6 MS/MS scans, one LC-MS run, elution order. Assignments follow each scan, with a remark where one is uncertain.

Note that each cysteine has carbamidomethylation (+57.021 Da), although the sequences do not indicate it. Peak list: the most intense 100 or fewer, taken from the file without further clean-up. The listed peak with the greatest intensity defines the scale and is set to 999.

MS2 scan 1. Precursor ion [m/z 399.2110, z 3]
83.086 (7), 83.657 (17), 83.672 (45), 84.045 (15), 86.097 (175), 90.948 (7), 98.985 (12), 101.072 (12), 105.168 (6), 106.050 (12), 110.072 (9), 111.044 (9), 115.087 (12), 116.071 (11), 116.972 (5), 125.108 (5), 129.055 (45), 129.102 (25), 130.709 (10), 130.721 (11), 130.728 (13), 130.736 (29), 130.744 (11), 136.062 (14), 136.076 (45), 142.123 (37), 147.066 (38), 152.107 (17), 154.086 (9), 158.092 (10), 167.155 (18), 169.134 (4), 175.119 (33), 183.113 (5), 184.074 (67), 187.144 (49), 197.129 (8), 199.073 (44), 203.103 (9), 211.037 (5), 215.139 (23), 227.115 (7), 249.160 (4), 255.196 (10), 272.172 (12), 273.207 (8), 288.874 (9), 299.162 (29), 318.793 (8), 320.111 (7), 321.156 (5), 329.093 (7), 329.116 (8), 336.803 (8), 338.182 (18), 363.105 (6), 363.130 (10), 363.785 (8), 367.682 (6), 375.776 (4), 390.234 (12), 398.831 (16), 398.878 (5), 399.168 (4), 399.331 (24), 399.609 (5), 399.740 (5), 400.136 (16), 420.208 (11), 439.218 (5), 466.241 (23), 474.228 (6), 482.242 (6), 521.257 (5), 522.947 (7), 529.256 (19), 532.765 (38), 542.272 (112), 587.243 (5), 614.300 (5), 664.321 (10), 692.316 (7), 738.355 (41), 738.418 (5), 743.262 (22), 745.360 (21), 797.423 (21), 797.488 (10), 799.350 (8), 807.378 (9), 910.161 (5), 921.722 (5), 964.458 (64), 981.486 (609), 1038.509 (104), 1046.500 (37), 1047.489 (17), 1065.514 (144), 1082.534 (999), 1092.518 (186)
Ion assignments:
mz,ion
175.12,y1 +R
338.18,y2 +Y
466.24,y3 +Q
738.36,y6 +GSQ
981.49,y8 +SR
1082.53,y9 +T
215.14,b2 +LT
158.09,y1-NH3
321.16,y2-NH3
439.22,y7-NH3 2+
964.46,y8-NH3
482.24,y8-H2O 2+
1065.51,y9-NH3
532.77,y9-H2O 2+
197.13,b2-H2O
187.14,a2
84.05,immonium Q-NH3
86.10,immonium L/I
101.07,immonium Q
136.08,immonium Y
Best match: LTSRGSQQYR, probability 95%

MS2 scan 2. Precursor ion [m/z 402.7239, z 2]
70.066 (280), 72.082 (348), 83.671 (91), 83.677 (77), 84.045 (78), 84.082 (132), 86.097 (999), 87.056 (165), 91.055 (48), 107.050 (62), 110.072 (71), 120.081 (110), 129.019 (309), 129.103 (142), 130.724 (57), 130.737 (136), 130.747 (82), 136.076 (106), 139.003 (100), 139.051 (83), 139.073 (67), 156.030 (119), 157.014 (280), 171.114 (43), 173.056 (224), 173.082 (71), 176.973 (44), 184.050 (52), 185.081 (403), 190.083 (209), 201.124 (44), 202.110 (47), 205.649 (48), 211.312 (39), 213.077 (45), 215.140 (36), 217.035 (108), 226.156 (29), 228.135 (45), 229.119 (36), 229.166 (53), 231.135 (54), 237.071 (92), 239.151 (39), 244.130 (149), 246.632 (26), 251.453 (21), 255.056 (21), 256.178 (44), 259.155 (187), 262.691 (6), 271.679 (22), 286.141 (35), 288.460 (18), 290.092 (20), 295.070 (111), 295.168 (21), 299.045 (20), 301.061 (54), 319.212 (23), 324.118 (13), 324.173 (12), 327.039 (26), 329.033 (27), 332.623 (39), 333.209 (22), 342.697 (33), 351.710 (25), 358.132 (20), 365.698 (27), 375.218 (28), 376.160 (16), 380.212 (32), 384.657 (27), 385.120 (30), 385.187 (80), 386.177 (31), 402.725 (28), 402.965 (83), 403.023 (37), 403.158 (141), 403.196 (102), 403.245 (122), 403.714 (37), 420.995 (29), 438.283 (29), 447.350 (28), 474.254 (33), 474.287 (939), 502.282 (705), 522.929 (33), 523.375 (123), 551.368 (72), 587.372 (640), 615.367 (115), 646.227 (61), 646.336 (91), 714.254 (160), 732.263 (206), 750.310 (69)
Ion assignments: none
Best match: unidentified

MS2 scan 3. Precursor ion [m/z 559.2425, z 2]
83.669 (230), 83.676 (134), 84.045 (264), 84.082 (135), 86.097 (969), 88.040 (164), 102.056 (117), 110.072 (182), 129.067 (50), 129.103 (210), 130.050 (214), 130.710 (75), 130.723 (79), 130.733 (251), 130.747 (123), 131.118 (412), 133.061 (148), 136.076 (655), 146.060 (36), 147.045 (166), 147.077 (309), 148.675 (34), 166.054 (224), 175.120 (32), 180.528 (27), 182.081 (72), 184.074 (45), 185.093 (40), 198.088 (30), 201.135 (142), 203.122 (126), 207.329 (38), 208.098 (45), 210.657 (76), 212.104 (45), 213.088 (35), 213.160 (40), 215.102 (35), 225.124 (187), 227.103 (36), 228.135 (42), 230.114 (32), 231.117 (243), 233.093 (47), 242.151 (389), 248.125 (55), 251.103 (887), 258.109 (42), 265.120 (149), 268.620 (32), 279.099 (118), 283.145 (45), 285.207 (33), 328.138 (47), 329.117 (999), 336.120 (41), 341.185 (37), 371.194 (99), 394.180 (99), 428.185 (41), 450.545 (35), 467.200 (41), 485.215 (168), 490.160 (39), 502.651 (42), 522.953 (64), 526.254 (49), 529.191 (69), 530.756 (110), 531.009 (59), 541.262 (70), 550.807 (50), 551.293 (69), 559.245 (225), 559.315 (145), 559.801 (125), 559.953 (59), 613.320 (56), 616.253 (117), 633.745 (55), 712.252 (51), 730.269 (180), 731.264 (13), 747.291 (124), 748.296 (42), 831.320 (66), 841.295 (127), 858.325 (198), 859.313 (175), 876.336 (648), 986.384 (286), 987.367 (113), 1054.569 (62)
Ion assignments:
mz,ion
147.08,y1 +Q
485.22,y4 +HSN
616.25,y5 +M
747.29,y6 +M
876.34,y7 +E
242.15,b2 +LQ
371.19,b3 +E
129.07,y1-H2O
130.05,y1-NH3
467.20,y4-H2O
730.27,y6-NH3
858.33,y7-H2O
859.31,y7-NH3
986.38,y8-H2O
987.37,y8-NH3
225.12,b2-NH3
559.25,parent 2+
529.19,internal EMMH
84.05,immonium E-H2O
86.10,immonium L/I
102.06,immonium E
110.07,immonium H
748.30,y6 isotope
Best match: LQEMMHSNQ, probability 95%

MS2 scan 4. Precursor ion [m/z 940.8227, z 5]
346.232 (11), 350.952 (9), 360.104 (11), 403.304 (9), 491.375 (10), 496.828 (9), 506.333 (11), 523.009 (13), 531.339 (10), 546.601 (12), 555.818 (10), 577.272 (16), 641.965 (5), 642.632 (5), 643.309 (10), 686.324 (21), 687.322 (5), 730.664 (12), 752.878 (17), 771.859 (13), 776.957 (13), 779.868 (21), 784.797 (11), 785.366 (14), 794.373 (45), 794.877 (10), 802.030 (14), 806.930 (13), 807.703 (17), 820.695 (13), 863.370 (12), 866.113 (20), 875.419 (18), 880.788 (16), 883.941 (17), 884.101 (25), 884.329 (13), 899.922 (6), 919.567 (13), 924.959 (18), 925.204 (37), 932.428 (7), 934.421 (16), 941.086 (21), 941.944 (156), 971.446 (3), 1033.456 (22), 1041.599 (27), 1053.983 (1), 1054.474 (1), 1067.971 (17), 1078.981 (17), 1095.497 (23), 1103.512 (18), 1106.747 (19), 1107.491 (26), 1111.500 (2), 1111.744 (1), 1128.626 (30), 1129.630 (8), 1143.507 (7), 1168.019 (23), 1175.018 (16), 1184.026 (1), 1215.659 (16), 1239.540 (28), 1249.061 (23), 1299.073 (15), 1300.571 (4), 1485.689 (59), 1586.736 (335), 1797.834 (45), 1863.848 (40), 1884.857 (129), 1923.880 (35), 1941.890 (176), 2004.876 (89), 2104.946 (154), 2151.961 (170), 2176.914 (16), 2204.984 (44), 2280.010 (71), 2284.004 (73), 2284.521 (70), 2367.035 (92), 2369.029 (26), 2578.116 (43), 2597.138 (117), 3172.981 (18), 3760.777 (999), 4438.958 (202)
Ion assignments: none
Best match: unassigned

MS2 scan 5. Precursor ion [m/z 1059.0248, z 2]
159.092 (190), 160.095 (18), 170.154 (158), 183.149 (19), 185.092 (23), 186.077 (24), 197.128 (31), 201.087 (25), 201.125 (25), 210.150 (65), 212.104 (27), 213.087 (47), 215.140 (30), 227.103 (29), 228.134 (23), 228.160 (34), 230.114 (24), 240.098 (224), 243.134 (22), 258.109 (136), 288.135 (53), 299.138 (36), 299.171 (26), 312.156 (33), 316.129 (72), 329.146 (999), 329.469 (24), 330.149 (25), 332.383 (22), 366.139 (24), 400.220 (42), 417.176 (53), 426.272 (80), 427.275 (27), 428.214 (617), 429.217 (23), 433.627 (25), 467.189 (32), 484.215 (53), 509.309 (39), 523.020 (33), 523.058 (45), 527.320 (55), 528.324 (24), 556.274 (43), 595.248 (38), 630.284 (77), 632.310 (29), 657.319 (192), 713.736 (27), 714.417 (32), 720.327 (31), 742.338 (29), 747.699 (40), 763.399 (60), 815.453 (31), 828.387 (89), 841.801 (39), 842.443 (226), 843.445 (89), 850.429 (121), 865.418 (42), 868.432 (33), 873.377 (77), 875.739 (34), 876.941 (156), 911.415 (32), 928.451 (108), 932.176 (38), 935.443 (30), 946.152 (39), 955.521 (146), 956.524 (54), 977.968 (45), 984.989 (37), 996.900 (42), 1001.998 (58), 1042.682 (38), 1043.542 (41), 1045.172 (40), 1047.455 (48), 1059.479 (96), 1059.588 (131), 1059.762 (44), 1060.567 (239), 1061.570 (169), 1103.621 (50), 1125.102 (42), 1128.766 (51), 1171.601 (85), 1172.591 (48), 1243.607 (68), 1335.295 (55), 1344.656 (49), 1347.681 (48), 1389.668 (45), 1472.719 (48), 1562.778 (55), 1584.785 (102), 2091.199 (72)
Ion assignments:
mz,ion
763.40,y6
850.43,y7 +S
258.11,b2 +[Acetyl]-SQ
329.15,b3 +A
428.21,b4 +V
556.27,b5 +Q
657.32,b6 +T
828.39,b8 +NG
201.13,y2-H2O
1043.54,y9-NH3
1171.60,y10-NH3
240.10,b2-H2O
911.42,b9-H2O
876.94,b16-NH3 2+
230.11,a2
400.22,a4
215.14,internal EL-CO
228.13,internal VQ
243.13,internal EL
288.14,internal TW
299.17,internal QAV
316.13,internal WE
417.18,internal TWE
426.27,internal PLSK
527.32,internal PLSKT
159.09,immonium W
160.10,immonium W isotope
330.15,b3 isotope
427.28,internal PLSK isotope
429.22,b4 isotope
528.32,internal PLSKT isotope
Best match: [Acetyl]-SQAVQTNGTQPLSKTWELS, probability 90%

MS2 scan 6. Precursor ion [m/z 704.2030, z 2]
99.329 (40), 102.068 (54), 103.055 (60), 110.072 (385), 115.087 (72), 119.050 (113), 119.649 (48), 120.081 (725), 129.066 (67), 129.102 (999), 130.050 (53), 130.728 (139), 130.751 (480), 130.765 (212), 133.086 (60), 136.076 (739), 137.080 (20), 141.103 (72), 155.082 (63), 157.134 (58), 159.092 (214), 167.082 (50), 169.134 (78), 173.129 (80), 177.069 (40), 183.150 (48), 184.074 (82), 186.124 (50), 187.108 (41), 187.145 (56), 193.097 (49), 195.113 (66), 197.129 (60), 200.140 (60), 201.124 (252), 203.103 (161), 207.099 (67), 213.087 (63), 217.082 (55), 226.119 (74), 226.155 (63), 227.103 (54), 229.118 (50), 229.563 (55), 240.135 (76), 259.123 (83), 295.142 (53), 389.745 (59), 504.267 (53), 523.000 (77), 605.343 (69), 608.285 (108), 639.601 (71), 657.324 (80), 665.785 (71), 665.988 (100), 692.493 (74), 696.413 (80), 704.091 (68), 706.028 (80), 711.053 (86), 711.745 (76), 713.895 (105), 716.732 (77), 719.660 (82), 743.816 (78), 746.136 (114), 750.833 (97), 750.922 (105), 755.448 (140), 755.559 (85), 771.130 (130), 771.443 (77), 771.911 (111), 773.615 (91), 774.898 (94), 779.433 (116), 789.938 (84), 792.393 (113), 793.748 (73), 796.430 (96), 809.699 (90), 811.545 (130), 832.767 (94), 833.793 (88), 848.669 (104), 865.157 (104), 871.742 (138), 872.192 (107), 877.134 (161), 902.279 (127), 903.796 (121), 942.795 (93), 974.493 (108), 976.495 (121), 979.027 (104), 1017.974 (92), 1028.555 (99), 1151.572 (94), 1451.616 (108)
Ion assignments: none
Best match: no peptide assigned

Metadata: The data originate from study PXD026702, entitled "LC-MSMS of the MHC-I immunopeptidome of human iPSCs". The sample originates from Homo sapiens. The study profiles MHC class I-presented peptides of human induced pluripotent stem cells to find pluripotency-associated peptides that could serve as shared tumor-specific antigens. Three iPSC lines were analysed either untreated or after interferon gamma treatment to raise MHC-I levels, each in two technical injections. Sample conditions: strain: Fibro-iPSC; material: cells; treatment: untreated; extract: MHC class I immunoprecipitation (W6/32). The peptides were measured without protease digestion. Instrument: Q Exactive HF.